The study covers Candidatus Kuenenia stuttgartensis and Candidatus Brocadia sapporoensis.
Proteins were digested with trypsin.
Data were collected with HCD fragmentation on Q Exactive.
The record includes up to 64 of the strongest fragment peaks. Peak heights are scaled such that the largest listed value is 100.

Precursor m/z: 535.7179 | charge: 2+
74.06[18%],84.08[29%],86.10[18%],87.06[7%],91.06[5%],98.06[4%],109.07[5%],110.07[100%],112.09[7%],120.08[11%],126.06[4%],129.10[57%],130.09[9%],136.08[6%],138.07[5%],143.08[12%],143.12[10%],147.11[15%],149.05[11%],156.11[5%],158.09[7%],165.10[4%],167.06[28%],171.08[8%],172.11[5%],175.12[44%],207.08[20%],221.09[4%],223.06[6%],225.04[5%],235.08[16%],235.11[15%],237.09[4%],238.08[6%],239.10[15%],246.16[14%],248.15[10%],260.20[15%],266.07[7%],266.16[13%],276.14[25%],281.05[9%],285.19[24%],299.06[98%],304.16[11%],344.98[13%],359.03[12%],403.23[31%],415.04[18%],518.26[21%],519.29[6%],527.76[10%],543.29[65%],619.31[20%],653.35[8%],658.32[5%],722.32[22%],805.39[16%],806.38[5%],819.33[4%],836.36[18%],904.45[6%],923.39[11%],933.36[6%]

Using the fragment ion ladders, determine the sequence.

Precursor at m/z 535.7179 and 2+, hence neutral mass 1069.421 Da.

y-ion series, C-terminus onward, starting at 19.018 (water plus a proton):
y1 175.12: +156.10 = R
y2 304.16: +129.04 = E
y3 403.23: +99.07 = V
y4 518.26: +115.03 = D
y5 619.31: +101.05 = T
y6 722.32: +103.01 = C
y7 836.36: +114.04 = N
y8 923.39: +87.03 = S
MH+ minus the last y ion: 147.04 = M(+15.99)

This spectrum was matched to M(+15.99)SNCTDVER, which has a computed mass of 1069.417 Da.

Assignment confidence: almost certain
Explained peaks: 175.12 is y1; 304.16 is y2; 403.23 is y3; 518.26 is y4; 619.31 is y5; 722.32 is y6; 836.36 is y7; 923.39 is y8; 235.08 is b2; 158.09 is y1-NH3; 819.33 is y7-NH3; 171.08 is b2-CH4SO; 207.08 is a2; 74.06 is imm. T; 87.06 is imm. N; 112.09 is imm. R-NH3